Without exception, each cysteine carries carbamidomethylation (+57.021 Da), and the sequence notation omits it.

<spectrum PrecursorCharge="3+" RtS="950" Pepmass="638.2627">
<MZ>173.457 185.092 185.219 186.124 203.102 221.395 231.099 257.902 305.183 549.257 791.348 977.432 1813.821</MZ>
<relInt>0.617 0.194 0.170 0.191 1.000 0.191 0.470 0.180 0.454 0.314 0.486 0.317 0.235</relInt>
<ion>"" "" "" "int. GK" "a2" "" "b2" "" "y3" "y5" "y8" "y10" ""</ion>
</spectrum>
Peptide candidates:
1. TEEEGKM(+15.99)DGEGNAEDGTK (90%)
Chemical formula: C73H117N21O37S | Calculated monoisotopic mass: 1911.7640 Da | Precursor error: +1.2 ppm | Intensity explained: 67% | Bond coverage: 5 of 17 | Stretches of unproven order: T1-E2, E3-D8, G9-E10, G11-A13, E14-D15, G16-K18

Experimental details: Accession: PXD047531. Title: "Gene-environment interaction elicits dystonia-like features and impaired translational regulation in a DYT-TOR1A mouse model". The sample is from Mus musculus. Conditions of this sample: material: cerebral cortex; treatment: naive (no nerve injury); fraction: 5. The sample was digested using trypsin. Setup: Orbitrap Fusion, HCD.